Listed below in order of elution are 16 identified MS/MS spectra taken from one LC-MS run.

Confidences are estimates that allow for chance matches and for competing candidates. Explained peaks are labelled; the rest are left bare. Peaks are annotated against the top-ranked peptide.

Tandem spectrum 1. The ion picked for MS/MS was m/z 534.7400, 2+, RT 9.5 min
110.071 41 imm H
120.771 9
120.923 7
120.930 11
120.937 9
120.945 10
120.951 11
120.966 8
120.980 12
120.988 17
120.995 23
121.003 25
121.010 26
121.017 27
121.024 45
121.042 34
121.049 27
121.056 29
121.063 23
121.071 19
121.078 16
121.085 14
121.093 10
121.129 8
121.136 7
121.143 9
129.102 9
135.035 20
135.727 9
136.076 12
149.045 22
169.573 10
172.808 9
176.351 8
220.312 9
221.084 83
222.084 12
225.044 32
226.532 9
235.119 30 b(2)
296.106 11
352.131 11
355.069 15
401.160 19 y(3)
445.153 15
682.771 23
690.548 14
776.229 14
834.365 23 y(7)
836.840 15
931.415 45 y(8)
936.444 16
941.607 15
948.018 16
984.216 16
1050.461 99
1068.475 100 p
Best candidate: HPMSSKHNM [90%]

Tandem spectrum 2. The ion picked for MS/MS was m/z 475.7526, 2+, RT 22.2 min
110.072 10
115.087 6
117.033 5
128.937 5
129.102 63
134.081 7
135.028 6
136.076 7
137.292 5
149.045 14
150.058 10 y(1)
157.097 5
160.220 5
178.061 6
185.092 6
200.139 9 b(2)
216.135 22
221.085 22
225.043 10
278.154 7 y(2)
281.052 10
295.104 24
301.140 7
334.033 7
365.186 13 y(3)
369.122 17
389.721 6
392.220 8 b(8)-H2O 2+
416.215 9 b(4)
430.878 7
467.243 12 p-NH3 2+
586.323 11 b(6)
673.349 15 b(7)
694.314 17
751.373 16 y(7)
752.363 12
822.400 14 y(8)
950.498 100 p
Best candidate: KATDAVSKM [99%]

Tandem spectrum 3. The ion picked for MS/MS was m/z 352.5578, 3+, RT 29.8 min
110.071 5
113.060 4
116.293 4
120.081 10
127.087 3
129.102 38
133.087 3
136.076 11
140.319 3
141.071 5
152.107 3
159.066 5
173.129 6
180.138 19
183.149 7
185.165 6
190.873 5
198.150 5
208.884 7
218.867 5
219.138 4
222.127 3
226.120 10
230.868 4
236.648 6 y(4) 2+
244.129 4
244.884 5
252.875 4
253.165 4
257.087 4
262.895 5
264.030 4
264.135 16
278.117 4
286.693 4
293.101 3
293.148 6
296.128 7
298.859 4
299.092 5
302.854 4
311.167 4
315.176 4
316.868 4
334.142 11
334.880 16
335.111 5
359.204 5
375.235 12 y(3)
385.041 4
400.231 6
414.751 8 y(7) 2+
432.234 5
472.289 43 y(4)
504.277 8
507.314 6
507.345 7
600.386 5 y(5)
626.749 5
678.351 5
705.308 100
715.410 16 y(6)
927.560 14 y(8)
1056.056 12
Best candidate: KVLDKPSRL [99%]

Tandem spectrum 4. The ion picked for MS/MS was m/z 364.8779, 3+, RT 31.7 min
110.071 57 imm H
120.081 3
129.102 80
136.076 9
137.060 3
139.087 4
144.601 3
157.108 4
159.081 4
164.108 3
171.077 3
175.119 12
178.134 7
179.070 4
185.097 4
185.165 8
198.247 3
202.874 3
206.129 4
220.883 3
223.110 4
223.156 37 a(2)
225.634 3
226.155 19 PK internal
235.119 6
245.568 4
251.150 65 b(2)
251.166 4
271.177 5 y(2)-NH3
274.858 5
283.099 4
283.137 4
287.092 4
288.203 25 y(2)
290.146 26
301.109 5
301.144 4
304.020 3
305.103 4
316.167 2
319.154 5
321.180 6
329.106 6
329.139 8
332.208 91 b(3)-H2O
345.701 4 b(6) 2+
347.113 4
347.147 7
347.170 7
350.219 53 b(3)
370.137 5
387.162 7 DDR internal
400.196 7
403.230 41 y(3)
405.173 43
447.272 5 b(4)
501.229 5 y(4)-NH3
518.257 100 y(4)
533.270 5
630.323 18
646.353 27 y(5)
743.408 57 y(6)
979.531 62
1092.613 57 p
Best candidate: HLVPKDDRI [99%]

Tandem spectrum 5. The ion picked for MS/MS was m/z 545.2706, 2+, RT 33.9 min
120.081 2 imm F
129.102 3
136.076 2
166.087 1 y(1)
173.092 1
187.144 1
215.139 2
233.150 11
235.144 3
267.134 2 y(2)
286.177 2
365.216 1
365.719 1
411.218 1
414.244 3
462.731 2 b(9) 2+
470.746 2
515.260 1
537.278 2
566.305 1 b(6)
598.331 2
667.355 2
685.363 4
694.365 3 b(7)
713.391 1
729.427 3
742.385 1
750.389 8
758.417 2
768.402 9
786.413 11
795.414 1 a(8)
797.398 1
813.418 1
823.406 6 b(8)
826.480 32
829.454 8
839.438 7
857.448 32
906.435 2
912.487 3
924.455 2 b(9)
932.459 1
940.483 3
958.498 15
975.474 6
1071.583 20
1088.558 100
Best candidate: RPPASGQETF [90%]
Probably mixed in: RPVASSSTATL (2+, m/z 545.30): y(2) 233.150, b(6) 598.331, b(7) 685.363, b(8) 786.413, b(9) 857.448, b(10) 958.498

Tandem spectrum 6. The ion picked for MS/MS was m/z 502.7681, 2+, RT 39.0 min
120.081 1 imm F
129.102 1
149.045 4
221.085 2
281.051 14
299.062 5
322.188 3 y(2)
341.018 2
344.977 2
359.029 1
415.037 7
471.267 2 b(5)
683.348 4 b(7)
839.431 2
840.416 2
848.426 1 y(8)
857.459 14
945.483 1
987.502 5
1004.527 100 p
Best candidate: RASGVPDRF [90%]

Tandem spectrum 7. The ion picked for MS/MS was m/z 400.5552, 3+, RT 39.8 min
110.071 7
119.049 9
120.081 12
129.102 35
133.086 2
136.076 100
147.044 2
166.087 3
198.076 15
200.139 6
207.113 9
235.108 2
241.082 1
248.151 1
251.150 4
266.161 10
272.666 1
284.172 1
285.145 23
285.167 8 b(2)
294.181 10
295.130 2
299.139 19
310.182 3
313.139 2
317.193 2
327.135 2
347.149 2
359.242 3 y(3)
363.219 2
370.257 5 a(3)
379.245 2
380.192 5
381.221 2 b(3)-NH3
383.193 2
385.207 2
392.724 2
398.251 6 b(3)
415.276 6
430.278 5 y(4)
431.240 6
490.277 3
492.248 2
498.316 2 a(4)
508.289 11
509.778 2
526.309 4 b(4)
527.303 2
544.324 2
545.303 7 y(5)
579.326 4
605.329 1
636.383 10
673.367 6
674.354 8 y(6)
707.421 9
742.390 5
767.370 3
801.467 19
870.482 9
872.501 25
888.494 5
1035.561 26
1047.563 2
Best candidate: RQLQEDAARL [90%]
Probably mixed in: YYAKEIHKF (3+, m/z 400.21): y(1) 166.087, y(2) 294.181, b(2) 327.135, y(3) 431.240, y(4) 544.324, y(5) 673.367, y(6) 801.467, y(7) 872.501, y(8) 1035.561

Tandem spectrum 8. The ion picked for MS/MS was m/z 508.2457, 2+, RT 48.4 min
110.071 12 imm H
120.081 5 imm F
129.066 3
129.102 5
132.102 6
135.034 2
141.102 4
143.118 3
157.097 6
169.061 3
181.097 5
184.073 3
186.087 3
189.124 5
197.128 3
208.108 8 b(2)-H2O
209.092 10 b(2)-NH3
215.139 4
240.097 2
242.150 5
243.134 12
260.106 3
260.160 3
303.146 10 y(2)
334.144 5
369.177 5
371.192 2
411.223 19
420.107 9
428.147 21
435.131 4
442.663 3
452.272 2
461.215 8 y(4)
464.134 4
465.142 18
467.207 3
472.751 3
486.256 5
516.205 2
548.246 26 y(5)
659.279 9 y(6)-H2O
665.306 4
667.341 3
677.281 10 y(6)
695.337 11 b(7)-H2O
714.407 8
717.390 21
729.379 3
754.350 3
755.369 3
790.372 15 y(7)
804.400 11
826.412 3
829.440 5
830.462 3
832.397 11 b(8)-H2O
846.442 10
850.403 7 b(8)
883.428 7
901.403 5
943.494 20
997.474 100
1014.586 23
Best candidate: QPLESGTHF [99%]

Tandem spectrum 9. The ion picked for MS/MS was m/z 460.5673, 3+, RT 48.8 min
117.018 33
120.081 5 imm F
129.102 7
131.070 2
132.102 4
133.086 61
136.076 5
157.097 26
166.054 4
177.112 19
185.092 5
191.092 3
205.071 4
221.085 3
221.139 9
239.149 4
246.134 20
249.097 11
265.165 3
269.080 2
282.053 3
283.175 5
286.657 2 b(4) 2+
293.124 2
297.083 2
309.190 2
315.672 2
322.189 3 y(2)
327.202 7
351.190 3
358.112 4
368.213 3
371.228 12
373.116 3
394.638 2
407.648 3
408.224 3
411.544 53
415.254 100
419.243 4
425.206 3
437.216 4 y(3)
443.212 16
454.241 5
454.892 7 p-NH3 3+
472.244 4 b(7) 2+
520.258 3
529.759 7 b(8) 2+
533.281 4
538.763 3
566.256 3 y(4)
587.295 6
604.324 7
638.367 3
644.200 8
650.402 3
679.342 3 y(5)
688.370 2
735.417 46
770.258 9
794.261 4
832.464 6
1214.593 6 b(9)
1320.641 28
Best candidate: RQMRELEDRF [90%]
Probably mixed in: SPPALHNAL (2+, m/z 460.25): y(1) 132.102, b(2) 185.092, y(4) 454.241, y(6) 638.367, y(7) 735.417, y(8) 832.464

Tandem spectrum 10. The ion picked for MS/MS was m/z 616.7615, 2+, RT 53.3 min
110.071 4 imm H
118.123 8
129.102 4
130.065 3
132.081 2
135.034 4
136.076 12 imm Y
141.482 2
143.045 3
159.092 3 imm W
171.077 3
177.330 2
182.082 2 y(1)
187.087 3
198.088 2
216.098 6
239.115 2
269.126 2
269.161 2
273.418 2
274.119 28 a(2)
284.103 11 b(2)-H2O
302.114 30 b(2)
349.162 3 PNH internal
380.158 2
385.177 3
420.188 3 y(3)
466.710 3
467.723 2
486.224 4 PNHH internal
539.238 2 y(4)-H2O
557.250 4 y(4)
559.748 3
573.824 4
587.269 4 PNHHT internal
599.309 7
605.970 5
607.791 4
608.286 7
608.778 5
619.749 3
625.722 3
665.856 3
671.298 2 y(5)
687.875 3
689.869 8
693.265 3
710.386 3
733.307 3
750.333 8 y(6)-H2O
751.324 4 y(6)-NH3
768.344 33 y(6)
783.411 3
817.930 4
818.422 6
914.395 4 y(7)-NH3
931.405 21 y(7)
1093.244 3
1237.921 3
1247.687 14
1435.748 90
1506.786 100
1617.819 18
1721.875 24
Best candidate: DWYPNHHTY [99%]

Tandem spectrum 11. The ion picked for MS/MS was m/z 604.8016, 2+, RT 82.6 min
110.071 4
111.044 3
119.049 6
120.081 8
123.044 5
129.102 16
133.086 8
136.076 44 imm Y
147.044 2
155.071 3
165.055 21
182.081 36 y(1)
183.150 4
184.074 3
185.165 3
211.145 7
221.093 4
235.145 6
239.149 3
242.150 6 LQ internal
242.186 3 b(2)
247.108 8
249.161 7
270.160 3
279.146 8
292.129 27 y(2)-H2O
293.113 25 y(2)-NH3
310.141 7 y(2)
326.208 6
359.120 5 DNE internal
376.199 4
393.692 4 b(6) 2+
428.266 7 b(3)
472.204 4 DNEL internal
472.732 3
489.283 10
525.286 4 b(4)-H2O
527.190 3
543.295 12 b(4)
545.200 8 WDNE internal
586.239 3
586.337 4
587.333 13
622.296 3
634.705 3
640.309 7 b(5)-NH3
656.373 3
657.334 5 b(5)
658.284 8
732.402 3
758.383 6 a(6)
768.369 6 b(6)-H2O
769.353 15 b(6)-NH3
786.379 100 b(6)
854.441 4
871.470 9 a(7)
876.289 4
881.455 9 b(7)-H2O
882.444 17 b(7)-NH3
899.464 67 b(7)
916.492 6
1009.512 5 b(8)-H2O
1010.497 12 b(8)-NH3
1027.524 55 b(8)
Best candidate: KLWDNELQY [99%]

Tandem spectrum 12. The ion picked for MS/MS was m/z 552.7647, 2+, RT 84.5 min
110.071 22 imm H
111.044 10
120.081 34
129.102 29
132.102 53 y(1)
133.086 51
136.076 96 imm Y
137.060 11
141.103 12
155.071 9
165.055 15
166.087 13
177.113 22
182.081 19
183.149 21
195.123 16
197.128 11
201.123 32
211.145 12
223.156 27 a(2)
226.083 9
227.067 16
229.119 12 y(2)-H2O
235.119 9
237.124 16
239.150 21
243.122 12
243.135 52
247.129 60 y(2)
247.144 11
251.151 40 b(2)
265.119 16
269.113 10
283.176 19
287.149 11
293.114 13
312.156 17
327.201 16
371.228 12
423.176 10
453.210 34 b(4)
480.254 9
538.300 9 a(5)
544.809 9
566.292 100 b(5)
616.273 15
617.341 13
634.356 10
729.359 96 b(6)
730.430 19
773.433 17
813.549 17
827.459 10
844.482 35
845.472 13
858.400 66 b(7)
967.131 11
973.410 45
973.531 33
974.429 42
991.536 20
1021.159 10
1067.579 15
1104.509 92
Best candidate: HISDLYEDL [99%]

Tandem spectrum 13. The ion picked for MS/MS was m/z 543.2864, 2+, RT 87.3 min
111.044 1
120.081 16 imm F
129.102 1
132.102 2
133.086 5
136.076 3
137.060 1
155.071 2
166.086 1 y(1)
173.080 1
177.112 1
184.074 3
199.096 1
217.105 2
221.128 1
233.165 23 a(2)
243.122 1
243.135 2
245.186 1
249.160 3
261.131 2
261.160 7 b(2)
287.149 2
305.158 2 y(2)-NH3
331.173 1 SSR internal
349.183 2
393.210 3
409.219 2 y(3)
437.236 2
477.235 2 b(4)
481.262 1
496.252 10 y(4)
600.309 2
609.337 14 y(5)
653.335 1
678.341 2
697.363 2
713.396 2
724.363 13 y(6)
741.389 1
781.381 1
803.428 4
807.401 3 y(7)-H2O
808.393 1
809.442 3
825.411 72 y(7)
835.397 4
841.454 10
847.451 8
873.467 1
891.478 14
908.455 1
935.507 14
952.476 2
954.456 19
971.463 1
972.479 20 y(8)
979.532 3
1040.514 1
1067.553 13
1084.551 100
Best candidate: IFTDLSSRF [99%]

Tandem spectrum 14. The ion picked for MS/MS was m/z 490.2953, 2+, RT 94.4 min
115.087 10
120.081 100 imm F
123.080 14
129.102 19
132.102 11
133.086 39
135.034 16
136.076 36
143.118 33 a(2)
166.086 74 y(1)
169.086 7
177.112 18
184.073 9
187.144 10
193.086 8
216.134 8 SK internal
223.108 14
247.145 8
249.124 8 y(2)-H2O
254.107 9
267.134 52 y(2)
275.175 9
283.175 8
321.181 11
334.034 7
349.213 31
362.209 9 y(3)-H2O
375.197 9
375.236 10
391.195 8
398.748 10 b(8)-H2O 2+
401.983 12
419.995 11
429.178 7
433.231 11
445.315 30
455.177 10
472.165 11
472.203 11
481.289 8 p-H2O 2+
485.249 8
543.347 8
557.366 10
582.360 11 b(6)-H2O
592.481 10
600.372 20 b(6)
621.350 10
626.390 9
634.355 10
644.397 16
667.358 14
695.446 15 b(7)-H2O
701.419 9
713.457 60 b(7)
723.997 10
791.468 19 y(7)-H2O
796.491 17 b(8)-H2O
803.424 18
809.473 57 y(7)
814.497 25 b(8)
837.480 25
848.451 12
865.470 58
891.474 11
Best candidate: GLSKTLLTF [95%]

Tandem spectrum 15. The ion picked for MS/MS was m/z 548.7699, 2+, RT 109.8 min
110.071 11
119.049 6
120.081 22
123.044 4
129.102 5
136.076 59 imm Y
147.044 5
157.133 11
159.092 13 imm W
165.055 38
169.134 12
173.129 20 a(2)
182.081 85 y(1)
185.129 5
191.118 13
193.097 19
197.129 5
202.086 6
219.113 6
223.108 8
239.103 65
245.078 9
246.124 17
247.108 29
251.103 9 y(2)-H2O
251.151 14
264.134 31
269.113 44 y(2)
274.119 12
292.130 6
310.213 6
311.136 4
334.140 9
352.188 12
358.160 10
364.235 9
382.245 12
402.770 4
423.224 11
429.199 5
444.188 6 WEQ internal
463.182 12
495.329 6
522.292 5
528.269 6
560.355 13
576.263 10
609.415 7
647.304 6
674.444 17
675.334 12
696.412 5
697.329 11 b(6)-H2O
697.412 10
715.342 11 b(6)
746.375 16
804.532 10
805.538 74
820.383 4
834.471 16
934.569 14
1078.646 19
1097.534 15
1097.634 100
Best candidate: SLWEQALSY [90%]
Probably mixed in: AFDEIVALGY (2+, m/z 549.28): b(2) 219.113, y(2) 239.103, b(3) 334.140, y(3) 352.188, y(4) 423.224, b(4) 463.182, y(5) 522.292, b(5) 576.263, b(6) 675.334, b(7) 746.375

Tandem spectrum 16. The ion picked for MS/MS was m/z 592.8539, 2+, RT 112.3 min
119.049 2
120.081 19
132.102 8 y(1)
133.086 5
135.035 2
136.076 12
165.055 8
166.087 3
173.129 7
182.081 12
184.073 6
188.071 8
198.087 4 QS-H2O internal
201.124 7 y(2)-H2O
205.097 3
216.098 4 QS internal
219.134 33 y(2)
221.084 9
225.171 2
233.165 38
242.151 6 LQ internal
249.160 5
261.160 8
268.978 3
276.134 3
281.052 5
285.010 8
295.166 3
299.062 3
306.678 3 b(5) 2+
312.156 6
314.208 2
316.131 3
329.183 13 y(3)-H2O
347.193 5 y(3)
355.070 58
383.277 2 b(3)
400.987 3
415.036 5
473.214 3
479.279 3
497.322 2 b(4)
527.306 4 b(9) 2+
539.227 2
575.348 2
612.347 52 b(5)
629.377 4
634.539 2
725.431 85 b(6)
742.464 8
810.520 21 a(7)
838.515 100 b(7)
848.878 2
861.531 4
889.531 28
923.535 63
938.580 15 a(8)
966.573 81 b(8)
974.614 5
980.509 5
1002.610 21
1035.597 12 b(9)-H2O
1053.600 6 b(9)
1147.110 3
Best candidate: RIINDLLQSL [99%]

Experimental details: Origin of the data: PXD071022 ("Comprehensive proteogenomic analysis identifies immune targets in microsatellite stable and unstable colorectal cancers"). Organism of origin: Homo sapiens. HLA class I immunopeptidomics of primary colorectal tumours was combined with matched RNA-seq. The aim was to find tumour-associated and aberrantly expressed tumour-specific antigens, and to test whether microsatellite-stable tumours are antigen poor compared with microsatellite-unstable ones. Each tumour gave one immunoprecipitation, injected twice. The sample: material: primary tumor tissue (colon); clinical group: mucinous adenocarcinoma; extract: HLA class I peptides (W6/32 immunoprecipitation). The samples were not digested with a protease. Spectrometer: Orbitrap Ascend.